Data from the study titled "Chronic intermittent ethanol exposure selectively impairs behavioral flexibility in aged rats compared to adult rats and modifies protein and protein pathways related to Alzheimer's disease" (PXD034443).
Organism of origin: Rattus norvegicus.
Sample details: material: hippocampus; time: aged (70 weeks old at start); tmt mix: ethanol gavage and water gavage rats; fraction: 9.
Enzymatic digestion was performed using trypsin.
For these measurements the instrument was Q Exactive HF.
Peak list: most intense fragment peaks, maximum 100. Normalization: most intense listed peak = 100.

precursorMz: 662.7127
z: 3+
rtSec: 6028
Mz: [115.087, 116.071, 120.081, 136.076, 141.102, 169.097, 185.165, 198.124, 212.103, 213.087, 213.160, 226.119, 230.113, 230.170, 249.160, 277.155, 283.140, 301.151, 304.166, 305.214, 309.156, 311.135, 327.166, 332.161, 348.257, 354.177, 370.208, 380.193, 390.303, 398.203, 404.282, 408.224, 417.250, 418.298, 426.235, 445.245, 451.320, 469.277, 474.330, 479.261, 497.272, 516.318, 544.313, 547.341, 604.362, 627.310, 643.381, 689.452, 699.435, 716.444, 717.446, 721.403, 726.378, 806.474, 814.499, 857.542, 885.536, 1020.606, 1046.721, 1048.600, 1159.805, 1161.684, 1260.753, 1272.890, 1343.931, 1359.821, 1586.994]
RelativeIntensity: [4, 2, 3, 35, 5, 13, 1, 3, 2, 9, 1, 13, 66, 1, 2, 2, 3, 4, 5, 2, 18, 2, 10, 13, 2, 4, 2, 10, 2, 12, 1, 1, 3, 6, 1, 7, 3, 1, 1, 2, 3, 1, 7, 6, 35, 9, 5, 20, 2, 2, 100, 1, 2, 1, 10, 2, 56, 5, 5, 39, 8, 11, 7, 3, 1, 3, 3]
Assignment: (+304.21)-LEGIPAYIVVPQTAPN (confidence 0.99)
Modified residues: a TMTpro tag on the N-terminus
Formula: C86[13C]7H149N19[15N]2O26
Calculated monoisotopic mass: 1985.1158 Da
Intensity explained: 88%
Cleavages seen: 12 of 15
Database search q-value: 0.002
Protein: Serine racemase (Srr, Q76EQ0)
Protein positions: 97-112
Organism: Rattus norvegicus
Neutral mass: 1985.116 Da
Order not shown by the fragments: P11-T13, P15-N16
Assignments: 230.113 is y2, 301.151 is y3, 627.310 is y6, 726.378 is y7, 418.298 is b1, 547.341 is b2, 604.362 is b3, 717.446 is b4, 814.499 is b5, 885.536 is b6, 1048.600 is b7, 1161.684 is b8, 1260.753 is b9, 1359.821 is b10, 212.103 is y2-H2O, 213.087 is y2-NH3, 283.140 is y3-H2O, 699.435 is b4-H2O, 390.303 is a1, 689.452 is a4, 857.542 is a6, 1020.606 is a7, 141.102 is internal PA-CO, 169.097 is internal PA, 185.165 is internal IV-CO, 198.124 is internal PQ-CO, 213.160 is internal IV, 226.119 is internal PQ, 249.160 is internal YI-CO, 277.155 is internal YI, 309.156 is internal PQT-H2O, 327.166 is internal PQT, 332.161 is internal PAY, 398.203 is internal PQTA, 426.235 is internal VPQT, 445.245 is internal IPAY, 544.313 is internal PAYIV, 643.381 is internal PAYIVV, 136.076 is imm(Y), 305.214 is intact tag